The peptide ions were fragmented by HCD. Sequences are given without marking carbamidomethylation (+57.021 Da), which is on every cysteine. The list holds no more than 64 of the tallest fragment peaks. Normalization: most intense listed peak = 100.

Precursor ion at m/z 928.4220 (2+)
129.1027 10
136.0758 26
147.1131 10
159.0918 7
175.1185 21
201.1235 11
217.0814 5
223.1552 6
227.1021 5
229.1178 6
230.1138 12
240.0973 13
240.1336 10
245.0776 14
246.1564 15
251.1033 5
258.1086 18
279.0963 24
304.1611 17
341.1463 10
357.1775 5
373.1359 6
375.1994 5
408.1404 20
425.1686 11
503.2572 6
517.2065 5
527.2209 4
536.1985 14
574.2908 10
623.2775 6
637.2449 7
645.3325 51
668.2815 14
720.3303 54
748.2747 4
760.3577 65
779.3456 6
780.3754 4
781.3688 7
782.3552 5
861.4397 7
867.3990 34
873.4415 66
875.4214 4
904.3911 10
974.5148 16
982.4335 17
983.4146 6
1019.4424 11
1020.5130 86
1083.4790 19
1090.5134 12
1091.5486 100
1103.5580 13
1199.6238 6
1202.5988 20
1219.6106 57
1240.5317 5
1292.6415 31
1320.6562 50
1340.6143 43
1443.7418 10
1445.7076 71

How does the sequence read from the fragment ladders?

The precursor ion at m/z 928.4220 carries charge 2+, so its neutral mass is 1854.829 Da.

Reading the y ions from the C-terminus, with water plus a proton (19.018) as the start:
y1 175.1185: +156.1007 = R
y2 246.1564: +71.0379 = A
y3 375.1994: +129.0430 = E
y4 503.2572: +128.0578 = Q
y5 574.2908: +71.0336 = A
y6 645.3325: +71.0417 = A
y7 760.3577: +115.0252 = D
y8 873.4415: +113.0838 = L/I
y9 1020.5130: +147.0715 = F
y10 1091.5486: +71.0356 = A
y11 1219.6106: +128.0620 = Q
y12 1320.6562: +101.0456 = T
Gap between the last y ion and the whole peptide (MH+): 535.18 = an unread stretch

Reading from the N-terminal end, the b series starts at a proton (1.007):
b2 279.0963: +278.0890 = a gap consistent with D + Y, or F + M, or M + M(+15.99)
b3 408.1404: +129.0441 = E
b4 536.1985: +128.0581 = Q
b5 637.2449: +101.0464 = T
b(n) 983.4146: +346.1697 = an unread stretch

The steps fix [278.0890 Da]EQTQAFLDAAQEAR, where a mass stands for residues that they leave open. L = Leu or Ile.

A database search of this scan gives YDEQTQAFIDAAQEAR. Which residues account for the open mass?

Gap 278.0890 -> YD (278.090)
The peptide's calculated mass is 1854.838 Da.

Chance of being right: 0.99
Ions assigned: y1+ at 175.1185, y2+ at 246.1564, y3+ at 375.1994, y4+ at 503.2572, y5+ at 574.2908, y6+ at 645.3325, y7+ at 760.3577, y8+ at 873.4415, y9+ at 1020.5130, y10+ at 1091.5486, y11+ at 1219.6106, y12+ at 1320.6562, b2+ at 279.0963, b3+ at 408.1404, b4+ at 536.1985, b5+ at 637.2449, b8+ at 983.4146, y14-H2O++ at 780.3754, b6-NH3+ at 748.2747, a2+ at 251.1033, ID-CO internal at 201.1235, DE-CO internal at 217.0814, ID internal at 229.1178, QT internal at 230.1138, EQ-H2O internal at 240.0973, DE internal at 245.0776, EQ internal at 258.1086, DEQ internal at 373.1359, imm Y at 136.0758